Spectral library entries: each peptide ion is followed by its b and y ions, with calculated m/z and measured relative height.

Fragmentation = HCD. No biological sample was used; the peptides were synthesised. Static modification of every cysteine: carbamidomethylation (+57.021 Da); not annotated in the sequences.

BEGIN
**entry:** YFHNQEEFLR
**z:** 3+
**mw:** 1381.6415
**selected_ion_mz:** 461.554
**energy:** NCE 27
# m/z | Abund | ion
948.38 | 500 | b7
935.46 | 1700 | y7
821.42 | 400 | y6
819.34 | 1100 | b6
693.36 | 2800 | y5
690.30 | 2100 | b5
610.30 | 4700 | y9(2+)
564.31 | 9800 | y4
562.24 | 1300 | b4
536.76 | 2900 | y8(2+)
474.70 | 500 | b7(2+)
448.20 | 1700 | b3
435.27 | 10000 | y3
410.17 | 1400 | b6(2+)
345.65 | 1100 | b5(2+)
311.14 | 200 | b2
288.20 | 3401 | y2
281.62 | 500 | b4(2+)
218.14 | 800 | y3(2+)
175.12 | 2900 | y1
END

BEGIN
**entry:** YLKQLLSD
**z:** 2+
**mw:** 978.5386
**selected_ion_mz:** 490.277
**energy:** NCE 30
# m/z | Abund | ion
846.51 | 400 | b7
816.48 | 1600 | y7
759.48 | 3301 | b6
703.40 | 5698 | y6
646.39 | 4099 | b5
533.31 | 1400 | b4
423.76 | 500 | b7(2+)
380.24 | 500 | b6(2+)
334.16 | 700 | y3
323.70 | 400 | b5(2+)
277.15 | 1801 | b2
221.08 | 10000 | y2
134.04 | 2200 | y1
END

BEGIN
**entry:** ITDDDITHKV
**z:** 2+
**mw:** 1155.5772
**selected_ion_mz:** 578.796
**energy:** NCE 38
# m/z | Abund | ion
1043.50 | 8198 | y9
942.45 | 5498 | y8
827.43 | 3701 | y7
712.40 | 2400 | y6
597.37 | 2500 | y5
560.22 | 1899 | b5
522.25 | 800 | y9(2+)
484.29 | 6001 | y4
471.73 | 500 | y8(2+)
445.19 | 1000 | b4
383.24 | 10000 | y3
330.17 | 600 | b3
246.18 | 6602 | y2
215.14 | 4600 | b2
END

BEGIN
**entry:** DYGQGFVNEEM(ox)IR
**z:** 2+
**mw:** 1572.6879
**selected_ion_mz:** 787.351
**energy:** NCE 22
# m/z | Abund | ion
1399.58 | 100 | b12
1295.60 | 800 | y11
1238.58 | 300 | y10
1139.46 | 200 | b10
1110.52 | 8301 | y9
1053.50 | 2400 | y8
1010.42 | 500 | b9
906.43 | 7202 | y7
881.38 | 400 | b8
807.37 | 10000 | y6
767.34 | 3101 | b7
729.84 | 900 | y12(2+)
693.32 | 2100 | y5
668.27 | 3301 | b6
648.31 | 9199 | y11(2+)
619.80 | 3101 | y10(2+)
564.28 | 2100 | y4
555.77 | 300 | y9(2+)
521.20 | 1801 | b5
464.18 | 3501 | b4
435.24 | 1100 | y3
336.12 | 1300 | b3
288.20 | 800 | y2
279.10 | 3601 | b2
175.12 | 1700 | y1
END

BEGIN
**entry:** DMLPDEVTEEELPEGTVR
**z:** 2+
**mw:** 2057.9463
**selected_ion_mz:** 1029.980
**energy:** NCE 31
# m/z | Abund | ion
1487.72 | 300 | y13
1358.68 | 1600 | y12
1259.61 | 7202 | y11
1158.56 | 2300 | y10
1029.52 | 2300 | y9
900.48 | 2000 | y8
850.40 | 1200 | y15(2+)
800.35 | 500 | b7
771.44 | 2500 | y7
701.28 | 300 | b6
658.35 | 10000 | y6
561.30 | 300 | y5
432.26 | 1600 | y4
360.16 | 400 | b3
247.07 | 3999 | b2
175.12 | 1300 | y1
END

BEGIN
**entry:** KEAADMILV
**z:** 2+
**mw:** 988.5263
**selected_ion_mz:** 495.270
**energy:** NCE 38
# m/z | Abund | ion
872.45 | 300 | b8
759.37 | 5298 | b7
646.29 | 10000 | b6
515.25 | 6001 | b5
400.22 | 1500 | b4
329.18 | 1000 | b3
258.14 | 1400 | b2
231.17 | 5698 | y2
118.09 | 4800 | y1
END

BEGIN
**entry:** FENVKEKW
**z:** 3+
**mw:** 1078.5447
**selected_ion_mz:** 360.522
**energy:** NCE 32
# m/z | Abund | ion
803.44 | 500 | y6
689.40 | 3501 | y5
590.33 | 10000 | y4
490.23 | 800 | b4
466.75 | 1801 | y7(2+)
462.23 | 4600 | y3
402.22 | 2200 | y6(2+)
345.20 | 900 | y5(2+)
333.19 | 7202 | y2
295.67 | 600 | y4(2+)
277.12 | 3899 | b2
205.10 | 7300 | y1
END

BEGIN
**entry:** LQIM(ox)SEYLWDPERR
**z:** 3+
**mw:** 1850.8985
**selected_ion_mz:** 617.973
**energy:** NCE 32
# m/z | Abund | ion
971.51 | 370 | y7
869.91 | 864 | y13(2+)
858.42 | 370 | y6
805.89 | 8521 | y12(2+)
749.34 | 5063 | y11(2+)
718.34 | 988 | b6
675.83 | 5801 | y10(2+)
672.34 | 494 | y5
632.31 | 1111 | y9(2+)
567.79 | 2222 | y8(2+)
557.32 | 10000 | y4
502.27 | 123 | b4
486.26 | 741 | y7(2+)
460.26 | 494 | y3
429.71 | 617 | y6(2+)
355.23 | 494 | b3
336.67 | 247 | y5(2+)
331.22 | 1975 | y2
279.16 | 5186 | y4(2+)
242.15 | 8149 | b2
175.12 | 2469 | y1
166.11 | 1111 | y2(2+)
END

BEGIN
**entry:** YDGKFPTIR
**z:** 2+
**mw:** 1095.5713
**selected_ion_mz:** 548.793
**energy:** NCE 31
# m/z | Abund | ion
933.52 | 1200 | y8
818.49 | 3101 | y7
761.47 | 700 | y6
633.37 | 10000 | y5
611.28 | 1700 | b5
486.30 | 9902 | y4
467.26 | 2500 | y8(2+)
464.21 | 500 | b4
409.75 | 2900 | y7(2+)
389.25 | 300 | y3
381.24 | 400 | y6(2+)
336.12 | 400 | b3
317.19 | 100 | y5(2+)
279.10 | 1200 | b2
175.12 | 1000 | y1
END